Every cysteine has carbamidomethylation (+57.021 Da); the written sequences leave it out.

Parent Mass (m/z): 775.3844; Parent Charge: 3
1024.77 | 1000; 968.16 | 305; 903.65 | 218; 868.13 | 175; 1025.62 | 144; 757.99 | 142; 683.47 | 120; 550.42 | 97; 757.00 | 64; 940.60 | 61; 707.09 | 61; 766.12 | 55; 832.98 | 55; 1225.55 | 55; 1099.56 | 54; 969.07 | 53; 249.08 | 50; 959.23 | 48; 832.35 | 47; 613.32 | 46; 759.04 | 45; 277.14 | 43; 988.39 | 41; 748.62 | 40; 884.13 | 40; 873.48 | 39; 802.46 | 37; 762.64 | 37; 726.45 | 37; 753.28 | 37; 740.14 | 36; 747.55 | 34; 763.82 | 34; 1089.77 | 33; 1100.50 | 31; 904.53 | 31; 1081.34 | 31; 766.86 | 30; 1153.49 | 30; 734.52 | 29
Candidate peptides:
1. YIIEAANHPTDPEADEILANK [very strong, 99%]
Calculated monoisotopic mass: 2323.1332 Da
Precursor error: -0.8 ppm
Explained intensity: 71%
Backbone bonds with an ion: 12 of 20
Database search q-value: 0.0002
Precursor neutral mass: 2323.131 Da
Order not shown by the fragments: Y1-I2, N7-H8, P9-D11, P12-E13, D15-E16, L18-N20
Peak identities:
| m/z | ion |
|---|---|
| 249.08 | a_2+ |
| 277.14 | b_2+ |
| 550.42 | y_10++ |
| 613.32 | b_11++ |
| 683.47 | y_19+++ |
| 707.09 | y_13++ |
| 726.45 | b_13++ |
| 802.46 | y_7+ |
| 832.35 | y_15++ |
| 868.13 | y_16++ |
| 873.48 | y_8+ |
| 884.13 | b_16++ |
| 903.65 | y_17++ |
| 940.60 | b_17++ |
| 968.16 | y_18++ |
| 1024.77 | y_19++ |
| 1089.77 | b_20++ |
| 1099.56 | y_10+ |
| 1100.50 | y_10+ isotope |
| 1225.55 | b_11+ |

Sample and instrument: The proteins underwent trypsin digestion. The experiment used CID for fragmentation. Low-resolution MS/MS; allow 0.5 m/z on fragment masses.